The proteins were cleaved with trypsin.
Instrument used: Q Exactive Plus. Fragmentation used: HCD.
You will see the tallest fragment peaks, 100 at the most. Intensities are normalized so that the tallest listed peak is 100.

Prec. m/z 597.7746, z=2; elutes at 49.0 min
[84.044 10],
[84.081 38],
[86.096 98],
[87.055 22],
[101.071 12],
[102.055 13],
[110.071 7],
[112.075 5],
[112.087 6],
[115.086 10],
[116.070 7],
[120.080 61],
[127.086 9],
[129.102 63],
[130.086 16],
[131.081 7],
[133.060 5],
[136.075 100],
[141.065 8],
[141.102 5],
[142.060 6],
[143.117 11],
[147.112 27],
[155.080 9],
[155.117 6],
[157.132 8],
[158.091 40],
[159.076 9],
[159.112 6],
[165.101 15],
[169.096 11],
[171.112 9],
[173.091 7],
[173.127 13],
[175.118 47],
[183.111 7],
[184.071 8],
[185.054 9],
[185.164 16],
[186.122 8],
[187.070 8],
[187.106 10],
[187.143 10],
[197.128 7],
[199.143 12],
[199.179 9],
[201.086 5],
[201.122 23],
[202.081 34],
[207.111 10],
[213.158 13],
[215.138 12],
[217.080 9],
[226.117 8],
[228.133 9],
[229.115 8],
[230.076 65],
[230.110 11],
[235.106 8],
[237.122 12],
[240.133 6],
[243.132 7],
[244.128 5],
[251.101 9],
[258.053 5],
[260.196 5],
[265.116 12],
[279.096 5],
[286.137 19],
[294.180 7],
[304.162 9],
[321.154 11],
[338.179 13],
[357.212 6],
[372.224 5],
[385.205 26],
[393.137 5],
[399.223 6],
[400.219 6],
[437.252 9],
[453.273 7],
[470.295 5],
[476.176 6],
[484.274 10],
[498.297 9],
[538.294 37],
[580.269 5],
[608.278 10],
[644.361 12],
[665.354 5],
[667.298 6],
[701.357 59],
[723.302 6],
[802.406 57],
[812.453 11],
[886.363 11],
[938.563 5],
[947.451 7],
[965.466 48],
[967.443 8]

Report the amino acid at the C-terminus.
It is arginine (R).

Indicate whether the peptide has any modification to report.
No.

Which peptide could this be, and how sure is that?
- NDYTYTVYR (very strong)

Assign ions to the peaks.
87.055	a1+
112.087	imm. R-NH3
136.075	imm. Y
158.091	y1-NH3+
175.118	y1+
202.081	a2+
230.076	b2+
321.154	y2-NH3+
338.179	y2+
393.137	b3+
437.252	y3+
476.176	b4-H2O+
538.294	y4+
701.357	y5+
802.406	y6+
947.451	y7-H2O+
965.466	y7+